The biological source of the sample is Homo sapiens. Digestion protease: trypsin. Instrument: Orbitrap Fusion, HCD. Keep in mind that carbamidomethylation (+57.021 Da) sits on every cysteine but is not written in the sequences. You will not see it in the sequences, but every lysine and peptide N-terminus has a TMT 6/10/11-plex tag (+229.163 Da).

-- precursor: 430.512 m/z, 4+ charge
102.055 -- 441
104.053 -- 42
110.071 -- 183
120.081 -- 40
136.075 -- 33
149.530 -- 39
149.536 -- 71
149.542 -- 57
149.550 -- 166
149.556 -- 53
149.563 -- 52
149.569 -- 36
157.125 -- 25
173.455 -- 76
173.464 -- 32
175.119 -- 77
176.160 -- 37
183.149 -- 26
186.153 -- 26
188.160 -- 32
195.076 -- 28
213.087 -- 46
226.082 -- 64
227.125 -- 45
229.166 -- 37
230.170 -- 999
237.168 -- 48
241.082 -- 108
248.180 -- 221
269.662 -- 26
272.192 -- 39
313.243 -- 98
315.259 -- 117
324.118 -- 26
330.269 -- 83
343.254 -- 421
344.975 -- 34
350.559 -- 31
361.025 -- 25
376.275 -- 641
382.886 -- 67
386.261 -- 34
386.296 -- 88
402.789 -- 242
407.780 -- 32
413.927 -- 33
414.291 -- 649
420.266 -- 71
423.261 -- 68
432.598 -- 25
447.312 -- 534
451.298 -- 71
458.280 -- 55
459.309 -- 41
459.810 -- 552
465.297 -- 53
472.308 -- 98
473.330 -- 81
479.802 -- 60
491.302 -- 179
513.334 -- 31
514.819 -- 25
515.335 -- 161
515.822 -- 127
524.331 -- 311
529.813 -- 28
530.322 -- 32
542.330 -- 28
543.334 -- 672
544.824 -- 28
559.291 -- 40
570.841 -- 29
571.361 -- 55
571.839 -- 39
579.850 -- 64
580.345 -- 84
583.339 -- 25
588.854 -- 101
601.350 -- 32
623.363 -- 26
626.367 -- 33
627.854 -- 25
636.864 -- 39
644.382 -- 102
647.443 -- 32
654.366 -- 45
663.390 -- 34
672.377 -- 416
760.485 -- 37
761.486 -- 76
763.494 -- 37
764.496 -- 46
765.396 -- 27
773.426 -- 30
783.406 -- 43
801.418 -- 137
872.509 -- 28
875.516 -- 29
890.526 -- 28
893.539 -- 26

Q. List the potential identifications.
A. LAEEENKAK (near certain, 99%)

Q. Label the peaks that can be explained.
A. 102.055 -> imm. E, 230.170 -> cleaved tag, 315.259 -> a1, 343.254 -> b1, 376.275 -> y1, 386.296 -> a2, 402.789 -> y3²⁺, 414.291 -> b2, 447.312 -> y2, 451.298 -> y4-NH3²⁺, 459.810 -> y4²⁺, 472.308 -> internal NK, 515.335 -> a3, 515.822 -> y5-NH3²⁺, 524.331 -> y5²⁺, 543.334 -> b3, 579.850 -> y6-H2O²⁺, 580.345 -> y6-NH3²⁺, 583.339 -> internal ENK-H2O, 588.854 -> y6²⁺, 601.350 -> internal ENK, 627.854 -> b7-H2O²⁺, 636.864 -> b7²⁺, 644.382 -> a4, 654.366 -> b4-H2O, 672.377 -> b4, 773.426 -> a5, 783.406 -> b5-H2O, 801.418 -> b5

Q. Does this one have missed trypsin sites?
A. The count is 1, after K7.

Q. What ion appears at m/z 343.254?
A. m/z 343.254, ion b1, the first residue (L), charge 1+.

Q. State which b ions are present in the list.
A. b1, b2, b3, b4, b5 and b7.

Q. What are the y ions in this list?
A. y1, y2, y3, y4, y5 and y6.